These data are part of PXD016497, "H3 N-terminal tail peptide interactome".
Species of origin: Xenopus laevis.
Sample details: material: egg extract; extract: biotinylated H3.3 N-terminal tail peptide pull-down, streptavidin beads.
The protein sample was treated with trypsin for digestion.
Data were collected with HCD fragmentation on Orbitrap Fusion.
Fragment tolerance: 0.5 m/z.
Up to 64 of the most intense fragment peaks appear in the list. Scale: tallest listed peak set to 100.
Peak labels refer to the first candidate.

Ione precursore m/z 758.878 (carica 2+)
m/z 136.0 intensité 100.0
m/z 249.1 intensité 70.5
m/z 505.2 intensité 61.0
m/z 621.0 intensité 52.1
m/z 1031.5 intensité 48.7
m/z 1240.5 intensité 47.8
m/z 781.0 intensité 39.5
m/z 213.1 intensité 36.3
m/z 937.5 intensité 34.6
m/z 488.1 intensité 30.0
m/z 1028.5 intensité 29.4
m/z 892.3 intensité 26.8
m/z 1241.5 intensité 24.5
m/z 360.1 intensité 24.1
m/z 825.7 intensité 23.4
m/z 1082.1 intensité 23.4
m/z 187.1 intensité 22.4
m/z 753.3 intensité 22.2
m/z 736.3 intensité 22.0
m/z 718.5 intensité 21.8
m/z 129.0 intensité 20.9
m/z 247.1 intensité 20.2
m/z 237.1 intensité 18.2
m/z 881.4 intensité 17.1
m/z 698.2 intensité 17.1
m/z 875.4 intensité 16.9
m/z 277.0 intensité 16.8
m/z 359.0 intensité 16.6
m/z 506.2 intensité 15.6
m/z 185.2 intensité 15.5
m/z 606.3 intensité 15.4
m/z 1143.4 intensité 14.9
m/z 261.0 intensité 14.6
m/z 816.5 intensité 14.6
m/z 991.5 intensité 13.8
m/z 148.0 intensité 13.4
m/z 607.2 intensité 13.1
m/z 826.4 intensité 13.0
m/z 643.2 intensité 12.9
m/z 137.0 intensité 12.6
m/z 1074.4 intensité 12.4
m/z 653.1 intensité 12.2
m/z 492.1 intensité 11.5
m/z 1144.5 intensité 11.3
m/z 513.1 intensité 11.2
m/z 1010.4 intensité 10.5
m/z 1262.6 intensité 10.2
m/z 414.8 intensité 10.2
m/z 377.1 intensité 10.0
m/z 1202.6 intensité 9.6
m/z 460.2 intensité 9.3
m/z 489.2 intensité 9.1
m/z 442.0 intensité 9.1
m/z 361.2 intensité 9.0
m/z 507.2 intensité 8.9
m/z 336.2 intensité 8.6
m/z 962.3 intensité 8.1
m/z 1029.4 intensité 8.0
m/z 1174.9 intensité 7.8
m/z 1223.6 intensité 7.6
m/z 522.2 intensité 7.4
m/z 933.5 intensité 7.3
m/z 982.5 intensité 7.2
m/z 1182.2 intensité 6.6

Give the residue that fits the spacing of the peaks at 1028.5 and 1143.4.
Gap of 114.9 observed, consistent with residue mass 115.0 for aspartate (D).

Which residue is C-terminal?
Lysine (K)

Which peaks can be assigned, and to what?
261.0 y2, 505.2 y4, 606.3 y5, 753.3 y6, 377.1 y6²⁺, 881.4 y7, 1028.5 y8, 1143.4 y9, 1240.5 y10, 621.0 y10²⁺, 277.0 b2, 489.2 b4, 129.0 y1-H2O, 1010.4 y8-H2O, 1223.6 y10-NH3, 249.1 a2, 736.3 y6-NH3 or a6, 506.2 y4 iso1, 1029.4 y8 iso1, 1144.5 y9 iso1, 1241.5 y10 iso1

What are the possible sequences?
  YLPDFQFTPFNK (confidence 0.99)

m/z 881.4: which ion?
m/z 881.4 = y7; the last 7 residues (QFTPFNK), charge 1+.

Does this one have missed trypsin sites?
Zero.